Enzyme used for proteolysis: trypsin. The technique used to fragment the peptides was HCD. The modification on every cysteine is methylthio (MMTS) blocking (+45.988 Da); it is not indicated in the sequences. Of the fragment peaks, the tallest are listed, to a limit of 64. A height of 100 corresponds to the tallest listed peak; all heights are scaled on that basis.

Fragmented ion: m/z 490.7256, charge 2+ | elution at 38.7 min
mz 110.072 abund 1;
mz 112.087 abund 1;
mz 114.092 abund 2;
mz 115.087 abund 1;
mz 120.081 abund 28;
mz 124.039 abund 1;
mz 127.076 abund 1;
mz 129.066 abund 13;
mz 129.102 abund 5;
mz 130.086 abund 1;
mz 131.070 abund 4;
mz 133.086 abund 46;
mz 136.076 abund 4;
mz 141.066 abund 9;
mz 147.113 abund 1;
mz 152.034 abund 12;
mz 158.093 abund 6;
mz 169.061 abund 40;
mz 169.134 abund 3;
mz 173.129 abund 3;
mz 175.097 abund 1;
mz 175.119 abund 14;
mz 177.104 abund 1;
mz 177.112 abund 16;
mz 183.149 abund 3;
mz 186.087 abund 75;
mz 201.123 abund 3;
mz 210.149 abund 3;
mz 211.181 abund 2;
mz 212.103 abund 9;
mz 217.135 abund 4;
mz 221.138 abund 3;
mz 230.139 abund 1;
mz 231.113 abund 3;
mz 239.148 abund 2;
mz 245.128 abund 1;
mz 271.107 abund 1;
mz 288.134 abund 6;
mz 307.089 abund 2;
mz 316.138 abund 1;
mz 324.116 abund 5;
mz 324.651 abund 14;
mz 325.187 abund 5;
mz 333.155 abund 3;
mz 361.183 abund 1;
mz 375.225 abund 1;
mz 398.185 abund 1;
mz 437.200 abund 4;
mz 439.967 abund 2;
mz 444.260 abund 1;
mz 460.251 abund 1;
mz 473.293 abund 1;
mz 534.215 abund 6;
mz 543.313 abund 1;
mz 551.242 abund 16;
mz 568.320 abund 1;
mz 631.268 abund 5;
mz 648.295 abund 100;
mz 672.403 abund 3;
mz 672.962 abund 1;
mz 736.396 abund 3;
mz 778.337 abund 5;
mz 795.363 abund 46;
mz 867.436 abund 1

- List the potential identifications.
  {"GQFPNLCR": "near certain"}

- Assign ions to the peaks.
  175.119 y(1) +R, 324.116 y(2) +C, 437.200 y(3) +L, 551.242 y(4) +N, 648.295 y(5) +P, 324.651 y(5)^2, 795.363 y(6) +F, 398.185 y(6)^2, 186.087 b(2) +GQ, 333.155 b(3) +F, 307.089 y(2)-NH3, 534.215 y(4)-NH3, 631.268 y(5)-NH3, 316.138 y(5)-NH3^2, 778.337 y(6)-NH3, 169.061 b(2)-NH3, 158.093 a(2), 212.103 PN internal, 217.135 FP-CO internal, 245.128 FP internal, 325.187 PNL internal, 112.087 immonium R-NH3, 120.081 immonium F

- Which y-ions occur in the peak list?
  y1, y2, y3, y4, y5 and y6.

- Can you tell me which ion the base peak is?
  The peak at m/z 648.295 is y(5): the last 5 residues (PNLCR), charge 1+.

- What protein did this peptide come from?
  Lactotransferrin (LTF, P02788, Homo sapiens), residues 183 to 190.